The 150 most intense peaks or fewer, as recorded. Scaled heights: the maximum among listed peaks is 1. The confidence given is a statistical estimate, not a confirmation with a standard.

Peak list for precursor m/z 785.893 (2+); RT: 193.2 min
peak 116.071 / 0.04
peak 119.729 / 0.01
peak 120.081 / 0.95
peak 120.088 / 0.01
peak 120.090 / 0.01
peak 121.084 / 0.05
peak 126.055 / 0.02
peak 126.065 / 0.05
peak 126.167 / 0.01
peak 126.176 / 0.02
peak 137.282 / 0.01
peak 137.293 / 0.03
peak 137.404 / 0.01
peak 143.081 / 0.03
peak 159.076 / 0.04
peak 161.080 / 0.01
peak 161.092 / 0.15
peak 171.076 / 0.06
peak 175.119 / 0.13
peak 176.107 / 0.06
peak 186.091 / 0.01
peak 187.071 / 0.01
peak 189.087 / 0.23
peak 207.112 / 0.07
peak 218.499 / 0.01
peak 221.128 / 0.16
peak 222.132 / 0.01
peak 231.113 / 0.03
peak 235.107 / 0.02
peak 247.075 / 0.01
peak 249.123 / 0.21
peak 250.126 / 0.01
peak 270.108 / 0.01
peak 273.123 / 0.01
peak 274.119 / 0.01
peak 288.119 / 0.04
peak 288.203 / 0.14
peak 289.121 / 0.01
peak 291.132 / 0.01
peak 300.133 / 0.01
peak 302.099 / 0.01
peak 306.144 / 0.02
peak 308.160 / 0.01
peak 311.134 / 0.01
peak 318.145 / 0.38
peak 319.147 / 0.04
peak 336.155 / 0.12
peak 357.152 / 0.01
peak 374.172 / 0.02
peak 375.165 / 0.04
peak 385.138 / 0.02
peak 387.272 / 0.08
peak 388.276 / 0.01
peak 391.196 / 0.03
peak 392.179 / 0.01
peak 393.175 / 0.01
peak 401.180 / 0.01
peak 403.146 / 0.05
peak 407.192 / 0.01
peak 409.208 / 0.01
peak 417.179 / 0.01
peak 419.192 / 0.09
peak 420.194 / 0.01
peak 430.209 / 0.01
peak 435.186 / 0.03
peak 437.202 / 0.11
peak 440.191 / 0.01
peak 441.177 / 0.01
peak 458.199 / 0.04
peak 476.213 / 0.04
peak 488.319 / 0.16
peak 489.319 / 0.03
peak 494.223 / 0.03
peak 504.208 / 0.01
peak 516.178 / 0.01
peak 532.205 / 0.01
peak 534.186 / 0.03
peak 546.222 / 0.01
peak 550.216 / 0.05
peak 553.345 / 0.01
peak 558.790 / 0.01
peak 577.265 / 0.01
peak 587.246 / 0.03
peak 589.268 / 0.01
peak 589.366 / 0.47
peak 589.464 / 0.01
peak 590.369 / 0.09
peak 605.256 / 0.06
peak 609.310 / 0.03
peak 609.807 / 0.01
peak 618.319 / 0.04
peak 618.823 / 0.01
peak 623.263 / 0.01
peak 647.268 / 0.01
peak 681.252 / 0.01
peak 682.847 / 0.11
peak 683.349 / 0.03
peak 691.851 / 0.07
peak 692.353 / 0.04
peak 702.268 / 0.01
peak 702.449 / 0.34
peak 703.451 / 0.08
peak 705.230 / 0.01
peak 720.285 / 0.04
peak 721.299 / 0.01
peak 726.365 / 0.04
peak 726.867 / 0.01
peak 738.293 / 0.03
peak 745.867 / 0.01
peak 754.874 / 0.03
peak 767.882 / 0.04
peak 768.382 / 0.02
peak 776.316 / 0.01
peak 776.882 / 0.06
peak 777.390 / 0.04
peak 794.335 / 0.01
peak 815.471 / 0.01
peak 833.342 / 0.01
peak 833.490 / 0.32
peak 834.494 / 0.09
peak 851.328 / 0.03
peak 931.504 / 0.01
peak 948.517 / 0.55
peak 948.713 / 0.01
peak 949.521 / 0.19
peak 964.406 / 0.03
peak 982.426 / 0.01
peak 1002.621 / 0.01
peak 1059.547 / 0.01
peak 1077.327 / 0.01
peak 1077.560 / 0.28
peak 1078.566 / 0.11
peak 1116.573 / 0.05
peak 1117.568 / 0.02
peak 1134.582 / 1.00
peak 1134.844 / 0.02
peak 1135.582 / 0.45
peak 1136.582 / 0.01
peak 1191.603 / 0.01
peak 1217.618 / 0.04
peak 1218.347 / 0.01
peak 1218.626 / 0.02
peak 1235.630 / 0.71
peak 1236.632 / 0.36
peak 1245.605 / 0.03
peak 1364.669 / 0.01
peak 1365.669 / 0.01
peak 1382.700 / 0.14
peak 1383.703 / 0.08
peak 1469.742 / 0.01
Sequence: TSFTGEDMLTTVLR - 99%
Chemical formula: C67H111N17O24S
Neutral mass: 1569.771 Da
Peaks accounted for: [(120.081, "imm. F"), (121.084, "imm. F isotope"), (159.076, "int. TG"), (161.092, "a2"), (171.076, "b2-H2O"), (175.119, "y1"), (187.071, "int. GE"), (189.087, "b2"), (207.112, "int. SF-CO"), (221.128, "int. FT-CO"), (222.132, "int. FT-CO isotope"), (231.113, "int. FT-H2O"), (235.107, "int. SF"), (247.075, "int. DM"), (249.123, "int. FT"), (250.126, "int. FT isotope"), (270.108, "int. TGE-H2O"), (288.119, "int. TGE"), (288.203, "y2"), (289.121, "int. TGE isotope"), (302.099, "int. GED"), (306.144, "int. FTG"), (308.160, "a3"), (318.145, "b3-H2O"), (319.147, "b3-H2O isotope"), (336.155, "b3"), (387.272, "y3"), (388.276, "y3 isotope"), (393.175, "int. SFTG"), (403.146, "int. TGED"), (409.208, "a4"), (419.192, "b4-H2O"), (420.194, "b4-H2O isotope"), (435.186, "int. FTGE"), (437.202, "b4"), (476.213, "b5-H2O"), (488.319, "y4"), (489.319, "y4 isotope"), (494.223, "b5"), (558.790, "y10-H2O++"), (589.366, "y5"), (590.369, "y5 isotope"), (605.256, "b6-H2O"), (609.310, "y11-H2O++"), (609.807, "y11-H2O++ isotope"), (618.319, "y11++"), (618.823, "y11++ isotope"), (623.263, "b6"), (682.847, "y12-H2O++"), (683.349, "y12-H2O++ isotope"), (691.851, "y12++"), (692.353, "y12++ isotope"), (702.449, "y6"), (703.451, "y6 isotope"), (720.285, "b7-H2O"), (726.365, "y13-H2O++"), (726.867, "y13-H2O++ isotope"), (738.293, "b7"), (776.882, "parent-H2O++"), (777.390, "parent-H2O++ isotope"), (833.490, "y7"), (834.494, "y7 isotope"), (851.328, "b8-H2O"), (948.517, "y8"), (949.521, "y8 isotope"), (964.406, "b9-H2O"), (982.426, "b9"), (1059.547, "y9-H2O"), (1077.560, "y9"), (1078.566, "y9 isotope"), (1116.573, "y10-H2O"), (1117.568, "y10-H2O isotope"), (1134.582, "y10"), (1135.582, "y10 isotope"), (1136.582, "y10 2nd isotope"), (1217.618, "y11-H2O"), (1218.626, "y11-H2O isotope"), (1235.630, "y11"), (1236.632, "y11 isotope"), (1365.669, "y12-NH3"), (1382.700, "y12"), (1383.703, "y12 isotope"), (1469.742, "y13")]

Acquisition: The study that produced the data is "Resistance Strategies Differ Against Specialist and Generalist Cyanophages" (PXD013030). Recorded for this sample: organism: Synechococcus; treatment: cyanophage infection. Enzyme used for proteolysis: trypsin. Recorded with HCD fragmentation (instrument: Q Exactive).